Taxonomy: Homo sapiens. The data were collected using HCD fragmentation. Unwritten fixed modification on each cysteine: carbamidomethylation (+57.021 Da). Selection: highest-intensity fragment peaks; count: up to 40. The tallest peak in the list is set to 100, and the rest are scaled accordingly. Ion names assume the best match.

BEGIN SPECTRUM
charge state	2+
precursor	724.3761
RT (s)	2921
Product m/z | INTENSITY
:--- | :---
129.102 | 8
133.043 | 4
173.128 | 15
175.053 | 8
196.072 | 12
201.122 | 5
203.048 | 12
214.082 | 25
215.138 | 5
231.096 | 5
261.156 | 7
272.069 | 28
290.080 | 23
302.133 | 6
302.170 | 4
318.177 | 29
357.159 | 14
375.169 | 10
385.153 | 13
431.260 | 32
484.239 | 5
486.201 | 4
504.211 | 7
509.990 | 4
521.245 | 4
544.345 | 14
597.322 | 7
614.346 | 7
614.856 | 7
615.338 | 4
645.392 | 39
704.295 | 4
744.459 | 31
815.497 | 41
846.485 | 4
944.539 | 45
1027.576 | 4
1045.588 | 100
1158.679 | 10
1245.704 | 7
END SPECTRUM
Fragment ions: 261.156 -> y2 | 318.177 -> y3 | 431.260 -> y4 | 544.345 -> y5 | 645.392 -> y6 | 744.459 -> y7 | 815.497 -> y8 | 944.539 -> y9 | 1045.588 -> y10 | 1158.679 -> y11 | 1245.704 -> y12 | 203.048 -> b1 | 290.080 -> b2 | 504.211 -> b4 | 704.295 -> b6 | 129.102 -> y1-H2O | 1027.576 -> y10-H2O | 614.346 -> y12-H2O 2+ | 272.069 -> b2-H2O | 385.153 -> b3-H2O | 486.201 -> b4-H2O | 175.053 -> a1 | 375.169 -> a3 | 173.128 -> SI-CO internal | 201.122 -> SI internal | 215.138 -> IT internal | 231.096 -> TE internal | 302.133 -> TEA internal | 302.170 -> SIT internal | 133.043 -> immonium C(cam)
Candidate: (+42.01)-CSITEAVTILGNK, 99%
Elemental formula: C61H106N16O22S | Precursor mass error: -0.8 ppm | Cleavages seen: 11 of 12 | Source protein: Uncharacterized protein C8orf74 (C8orf74, Q6P047) | Protein positions: 82-94